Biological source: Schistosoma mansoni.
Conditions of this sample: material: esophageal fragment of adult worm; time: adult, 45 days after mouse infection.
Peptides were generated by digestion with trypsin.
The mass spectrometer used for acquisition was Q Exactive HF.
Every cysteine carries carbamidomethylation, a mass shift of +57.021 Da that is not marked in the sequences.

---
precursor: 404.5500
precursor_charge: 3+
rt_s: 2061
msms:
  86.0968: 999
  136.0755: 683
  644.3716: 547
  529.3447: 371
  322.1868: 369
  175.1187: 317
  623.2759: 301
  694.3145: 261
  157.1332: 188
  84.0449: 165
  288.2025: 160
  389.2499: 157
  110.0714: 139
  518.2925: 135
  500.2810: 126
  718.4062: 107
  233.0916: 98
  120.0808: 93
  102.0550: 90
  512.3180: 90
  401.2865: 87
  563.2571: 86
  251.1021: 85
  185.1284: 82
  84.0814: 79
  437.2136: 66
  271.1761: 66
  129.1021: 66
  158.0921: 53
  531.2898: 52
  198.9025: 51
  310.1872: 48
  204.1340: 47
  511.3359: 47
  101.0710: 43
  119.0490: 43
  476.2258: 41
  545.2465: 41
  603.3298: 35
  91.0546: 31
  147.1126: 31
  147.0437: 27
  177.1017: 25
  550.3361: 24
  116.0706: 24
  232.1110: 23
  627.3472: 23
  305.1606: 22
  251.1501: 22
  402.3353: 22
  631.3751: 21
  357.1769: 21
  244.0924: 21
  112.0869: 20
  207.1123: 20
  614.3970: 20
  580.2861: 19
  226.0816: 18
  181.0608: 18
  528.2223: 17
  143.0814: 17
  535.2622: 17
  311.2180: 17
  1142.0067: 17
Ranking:
#1 ENIHSIETLR (confidence 99%)
Mods: none
Formula: C51H86N16O18
Explained intensity: 39%
Stretches of unproven order: E1-N2
Labelled peaks:
ion	m/z
imm(L/I)	86.10
y1	175.12
imm(E-H2O)	84.04
y2	288.20
y3	389.25
imm(H)	110.07
y4	518.29
y4-H2O	500.28
y6	718.41
a1	102.06
b5-H2O	563.26
y2-NH3	271.18
y1-NH3	158.09
b4-H2O	476.23
y5	631.38
b3	357.18
b2	244.09
imm(R-NH3)	112.09
b2-H2O	226.08